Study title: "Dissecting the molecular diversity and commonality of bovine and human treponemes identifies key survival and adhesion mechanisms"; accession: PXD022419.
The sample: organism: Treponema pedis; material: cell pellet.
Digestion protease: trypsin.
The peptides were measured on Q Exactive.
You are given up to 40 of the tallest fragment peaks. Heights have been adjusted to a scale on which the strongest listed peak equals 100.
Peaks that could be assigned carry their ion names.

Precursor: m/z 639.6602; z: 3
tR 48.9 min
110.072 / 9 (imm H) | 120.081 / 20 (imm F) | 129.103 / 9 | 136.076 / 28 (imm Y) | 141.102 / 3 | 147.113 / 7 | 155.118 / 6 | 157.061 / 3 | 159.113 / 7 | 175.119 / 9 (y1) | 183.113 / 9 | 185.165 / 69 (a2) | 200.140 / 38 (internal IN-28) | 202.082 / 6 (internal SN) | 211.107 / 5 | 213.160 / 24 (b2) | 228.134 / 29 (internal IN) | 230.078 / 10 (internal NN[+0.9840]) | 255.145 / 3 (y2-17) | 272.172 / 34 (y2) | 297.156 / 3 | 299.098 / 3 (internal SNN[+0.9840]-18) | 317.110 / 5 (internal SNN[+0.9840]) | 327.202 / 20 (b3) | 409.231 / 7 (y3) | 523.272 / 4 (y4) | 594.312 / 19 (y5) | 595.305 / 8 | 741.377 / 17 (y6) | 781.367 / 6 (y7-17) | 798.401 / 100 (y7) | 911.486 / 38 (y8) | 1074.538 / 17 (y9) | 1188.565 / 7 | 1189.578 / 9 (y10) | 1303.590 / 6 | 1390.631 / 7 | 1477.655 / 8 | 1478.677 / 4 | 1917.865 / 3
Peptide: VINLSSNN[+0.9840]YLGFANHPR
Assignment confidence: high
Not ruled out: VINLSSN[+0.9840]NYLGFANHPR, very low
Positional isomers that this scan does not fully resolve.
Modified residues: deamidation on N8 | Molecular formula: C85H129N25O26 | Monoisotopic mass: 1915.9541 Da | Intensity explained: 85% | Bonds covered: 12 of 16 | Neutral mass: 1915.959 Da | Residues the ladder does not order: V1-I2, L4-N7